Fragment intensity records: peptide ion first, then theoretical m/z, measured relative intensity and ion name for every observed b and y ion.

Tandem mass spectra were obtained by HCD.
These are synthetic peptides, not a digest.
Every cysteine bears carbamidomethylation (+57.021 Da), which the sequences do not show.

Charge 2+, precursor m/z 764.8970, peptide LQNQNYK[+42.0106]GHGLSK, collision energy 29
147.113;9 "y1"
234.145;36 "y2"
242.150;76 "b2"
347.229;9 "y3"
356.193;19 "b3"
404.250;40 "y4"
484.251;9 "b4"
541.309;19 "y5"
587.304;7 "y10++"
598.331;64 "y6"
644.326;75 "y11++"
691.844;4 "b12++"
708.355;24 "y12++"
761.358;7 "b6"
768.436;43 "y7"
931.500;49 "y8"
1045.542;59 "y9"
1125.544;12 "b9"
1173.601;23 "y10"
1182.565;9 "b10"
1287.644;100 "y11"
1295.649;13 "b11"

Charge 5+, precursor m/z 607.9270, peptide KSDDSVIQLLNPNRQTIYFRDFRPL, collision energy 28
132.102;10 "y1"
229.155;2 "y2"
373.190;4 "b7++"
437.219;3 "b8++"
446.188;3 "b4"
493.761;1 "b9++"
532.324;11 "y4"
533.220;8 "b5"
550.303;2 "b10++"
557.296;2 "y8++"
608.329;100 "y14+++"
632.289;48 "b6"
646.343;37 "y15+++"
647.351;5 "y5"
684.038;57 "y16+++"
721.732;65 "y17+++"
745.373;14 "b7"
764.418;79 "y18+++"
802.113;11 "y19+++"
873.431;10 "b8"
986.515;4 "b9"

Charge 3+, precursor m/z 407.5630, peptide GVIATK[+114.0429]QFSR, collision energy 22
157.097;20 "b2"
175.119;2 "y1"
262.151;10 "y2"
270.181;9 "b3"
341.218;3 "b4"
390.212;10 "y5++"
409.219;21 "y3"
440.735;44 "y6++"
476.254;56 "y7++"
523.785;32 "b9++"
532.796;100 "y8++"
537.278;20 "y4"
779.416;8 "y5"
880.464;14 "y6"
951.501;4 "y7"

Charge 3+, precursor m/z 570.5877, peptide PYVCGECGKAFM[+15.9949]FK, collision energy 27
147.113;4 "y1"
261.123;44 "b2"
294.181;6 "y2"
360.192;11 "b3"
422.723;1 "y7++"
441.217;3 "y3"
502.738;8 "y8++"
520.222;5 "b4"
561.739;2 "b10++"
567.260;2 "y9++"
577.244;2 "b5"
588.285;6 "y4"
595.770;16 "y10++"
635.273;3 "b11++"
659.322;11 "y5"
675.786;73 "y11++"
706.286;4 "b6"
725.320;100 "y12++"
787.417;2 "y6"
806.852;49 "y13++"
844.439;4 "y7"
923.339;1 "b8"
1004.469;3 "y8"
1190.533;4 "y10"
1350.564;2 "y11"